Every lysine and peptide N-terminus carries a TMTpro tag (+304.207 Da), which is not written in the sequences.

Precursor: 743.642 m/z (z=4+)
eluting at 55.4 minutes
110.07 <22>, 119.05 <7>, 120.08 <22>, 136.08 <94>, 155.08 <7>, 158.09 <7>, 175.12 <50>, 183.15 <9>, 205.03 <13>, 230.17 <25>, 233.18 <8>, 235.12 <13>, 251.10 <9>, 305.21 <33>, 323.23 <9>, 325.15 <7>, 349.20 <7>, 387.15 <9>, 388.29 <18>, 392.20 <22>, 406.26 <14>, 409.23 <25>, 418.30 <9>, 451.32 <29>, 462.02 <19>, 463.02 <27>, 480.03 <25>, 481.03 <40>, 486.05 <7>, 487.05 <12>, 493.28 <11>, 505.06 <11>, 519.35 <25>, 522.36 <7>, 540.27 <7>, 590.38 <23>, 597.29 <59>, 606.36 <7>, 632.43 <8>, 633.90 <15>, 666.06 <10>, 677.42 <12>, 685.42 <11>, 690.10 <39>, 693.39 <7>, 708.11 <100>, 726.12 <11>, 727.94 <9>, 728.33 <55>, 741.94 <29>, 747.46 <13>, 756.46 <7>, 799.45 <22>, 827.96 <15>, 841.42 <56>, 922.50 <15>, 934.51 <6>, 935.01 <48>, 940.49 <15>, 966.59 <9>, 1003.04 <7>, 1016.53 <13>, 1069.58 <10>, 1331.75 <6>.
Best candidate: TIIDKSSEN(deam)GVDYVIMGMPHR
Certainty: 98%
Formula: C117[13C]14H213N29[15N]4O40S2; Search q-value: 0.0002; Source protein: 2-oxoglutarate dehydrogenase complex component E1 (OGDH, Q02218); Protein positions: 292-312; Protein's organism: Homo sapiens; Measured neutral mass: 2970.539 Da; Order taken from the database: V11-D12, P19-H20
Assigned peaks: [(110.07, "Imm-H"), (136.08, "Imm-Y"), (158.09, "y(1)-NH3"), (175.12, "y(1)"), (235.12, "PH internal"), (305.21, "cleaved tag"), (387.15, "N(deam)GVD internal"), (392.20, "y(3)-NH3"), (406.26, "b(1)"), (409.23, "y(3)"), (519.35, "b(2)"), (540.27, "y(4)"), (590.38, "b(5)++"), (597.29, "y(5)"), (632.43, "b(3)"), (633.90, "b(6)++"), (677.42, "b(7)++"), (728.33, "y(6)"), (741.94, "b(8)++"), (747.46, "b(4)"), (799.45, "b(9)++"), (827.96, "b(10)++"), (841.42, "y(7)"), (935.01, "b(12)++"), (940.49, "y(8)"), (1016.53, "b(13)++")]

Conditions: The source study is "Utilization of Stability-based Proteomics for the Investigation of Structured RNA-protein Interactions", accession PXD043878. Species: Homo sapiens. The sample: strain: LNCaP; material: nuclear lysate. Proteolysis: trypsin. Instrument: Orbitrap Exploris 480, HCD.